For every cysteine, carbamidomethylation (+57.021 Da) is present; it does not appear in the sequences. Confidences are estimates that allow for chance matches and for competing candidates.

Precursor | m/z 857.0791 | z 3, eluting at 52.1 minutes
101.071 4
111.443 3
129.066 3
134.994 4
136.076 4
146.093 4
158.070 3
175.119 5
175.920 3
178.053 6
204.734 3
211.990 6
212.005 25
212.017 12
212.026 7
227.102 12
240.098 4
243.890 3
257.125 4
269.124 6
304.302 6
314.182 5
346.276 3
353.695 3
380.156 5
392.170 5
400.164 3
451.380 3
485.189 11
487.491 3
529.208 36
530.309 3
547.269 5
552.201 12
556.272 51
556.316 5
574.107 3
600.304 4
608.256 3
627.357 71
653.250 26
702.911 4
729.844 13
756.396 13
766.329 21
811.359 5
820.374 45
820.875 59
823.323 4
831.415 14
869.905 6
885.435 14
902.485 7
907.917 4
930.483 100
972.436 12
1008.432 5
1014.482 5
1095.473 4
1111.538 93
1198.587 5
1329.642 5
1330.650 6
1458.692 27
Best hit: YPDRWIVPGGGMEPEEEPGGAAVR, very likely
Mods: none
Chemical formula: C113H169N31O36S
Theoretical neutral mass: 2568.2067 Da
Precursor mass error: +3.4 ppm
Share of listed intensity explained: 74%
Cleavages seen: 10 of 23
Neutral mass: 2568.215 Da
Residues the ladder does not order: Y1-I6, P8-M12, G19-V23
Peak annotations: internal-GA-CO = 101.071, internal-GA = 129.066, Y immonium = 136.076, y1 = 175.119, internal-EP = 227.102, internal-GGAA = 257.125, internal-PGGG = 269.124, y7++ = 314.182, internal-PGGGM = 400.164, internal-EPEE = 485.189, internal-PGGGME = 529.208, y6 = 530.309, y11-H2O++ = 547.269, y11++ = 556.272, y7 = 627.357, b13++ = 729.844, y8 = 756.396, y17-H2O++ = 811.359, y17++ = 820.374, y17++ 13C = 820.875, b6 = 831.415, y18++ = 869.905, y9 = 885.435, a7 = 902.485, b7 = 930.483, y10 = 1014.482, y11 = 1111.538, b12 = 1329.642, b12 13C = 1330.650, b13 = 1458.692

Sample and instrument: Source organism: Homo sapiens. Sample conditions: strain: U2OS; material: cells; method: Q Exactive HF; fraction: F2. Digestion was done with trypsin. How were the ions fragmented? By HCD.